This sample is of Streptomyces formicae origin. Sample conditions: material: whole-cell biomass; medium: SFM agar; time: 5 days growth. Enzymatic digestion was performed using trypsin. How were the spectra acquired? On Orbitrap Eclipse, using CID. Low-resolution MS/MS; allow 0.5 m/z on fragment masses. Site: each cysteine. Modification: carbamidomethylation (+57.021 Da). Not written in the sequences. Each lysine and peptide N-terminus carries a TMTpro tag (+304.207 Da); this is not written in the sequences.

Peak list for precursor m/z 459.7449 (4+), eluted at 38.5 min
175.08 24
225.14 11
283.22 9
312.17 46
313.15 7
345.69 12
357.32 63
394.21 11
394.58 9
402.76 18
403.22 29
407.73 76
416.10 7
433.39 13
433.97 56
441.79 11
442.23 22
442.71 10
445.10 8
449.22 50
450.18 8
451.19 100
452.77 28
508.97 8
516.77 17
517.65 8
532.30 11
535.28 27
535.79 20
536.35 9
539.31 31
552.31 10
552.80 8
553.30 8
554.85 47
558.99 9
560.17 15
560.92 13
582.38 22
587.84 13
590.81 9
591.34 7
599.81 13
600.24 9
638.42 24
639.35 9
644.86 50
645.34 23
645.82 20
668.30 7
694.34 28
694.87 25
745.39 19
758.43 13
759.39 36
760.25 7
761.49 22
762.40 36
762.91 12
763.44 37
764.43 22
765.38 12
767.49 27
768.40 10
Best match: SFVEHQAANVHHR
Confidence: very high
Mods: only the fixed ones
Calculated monoisotopic mass: 1834.9512 Da
Bond coverage: 11 of 12
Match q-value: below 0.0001
Taxon: Streptomyces formicae
Neutral mass: 1834.950 Da
Order not fixed by the main ion series: S1-F2
Ion assignments:
175.08 → y(1)
312.17 → y(2)
449.22 → y(3)
225.14 → y(3)++
402.76 → y(7)++
535.28 → y(9)++
357.32 → y(9)+++
599.81 → y(10)++
539.31 → b(2)
638.42 → b(3)
767.49 → b(4)
452.77 → b(5)++
516.77 → b(6)++
552.31 → b(7)++
587.84 → b(8)++
644.86 → b(9)++
694.34 → b(10)++
762.91 → b(11)++
554.85 → b(12)+++
450.18 → y(3) iso1
639.35 → b(3) iso1
768.40 → b(4) iso1